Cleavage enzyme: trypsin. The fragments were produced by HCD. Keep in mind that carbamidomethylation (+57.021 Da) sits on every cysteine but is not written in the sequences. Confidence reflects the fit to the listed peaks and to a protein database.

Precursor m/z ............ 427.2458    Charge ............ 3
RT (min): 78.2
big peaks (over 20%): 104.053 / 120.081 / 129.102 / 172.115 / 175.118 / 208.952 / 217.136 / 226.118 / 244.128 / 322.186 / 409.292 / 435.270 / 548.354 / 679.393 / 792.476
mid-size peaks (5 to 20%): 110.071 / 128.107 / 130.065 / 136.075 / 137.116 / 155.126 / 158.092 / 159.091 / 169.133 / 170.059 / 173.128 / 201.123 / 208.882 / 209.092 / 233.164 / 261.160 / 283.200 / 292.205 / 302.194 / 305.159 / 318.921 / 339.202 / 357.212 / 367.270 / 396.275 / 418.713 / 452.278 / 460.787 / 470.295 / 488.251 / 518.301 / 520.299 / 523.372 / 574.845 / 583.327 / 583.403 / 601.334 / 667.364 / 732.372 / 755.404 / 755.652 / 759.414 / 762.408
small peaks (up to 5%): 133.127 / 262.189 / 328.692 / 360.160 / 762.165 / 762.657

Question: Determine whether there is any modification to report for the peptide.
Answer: No, none to report.

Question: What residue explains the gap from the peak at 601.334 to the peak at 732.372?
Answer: Gap of 131.038 observed, consistent with residue mass 131.040 for methionine (M).

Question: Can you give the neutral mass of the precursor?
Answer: First m/z − 1.00728, then × 3: 1278.716 Da.

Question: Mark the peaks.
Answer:
ion	m/z
y1 +R	175.118
y2 +F	322.186
y3 +I	435.270
y4 +I	548.354
y5 +M	679.393
y6 +I	792.476
y7(2+) +K	460.787
y8(2+) +D	518.301
y9(2+) +L	574.845
b3 +MLD	360.160
b4 +K	488.251
b5 +I	601.334
b6 +M	732.372
y1-NH3	158.092
y2-NH3	305.159
y7-NH3(2+)	452.278
b5-H2O	583.327
a2	217.136
int(IF-CO)	233.164
int(DK)	244.128
int(IF)	261.160
int(LDK)	357.212
int(LDKI)	470.295
M immonium	104.053
F immonium	120.081

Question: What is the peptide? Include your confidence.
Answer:
1. MLDKIMIIFR: near certain, 99%

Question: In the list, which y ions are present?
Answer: y1, y2, y3, y4, y5, y6, y7, y8 and y9.

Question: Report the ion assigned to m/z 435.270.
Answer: It is y3 at m/z 435.270: the last 3 residues (IFR), charge 1+.

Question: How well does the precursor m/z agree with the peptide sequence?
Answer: The mass error is -2.8 ppm, as the calculated m/z is 427.2470.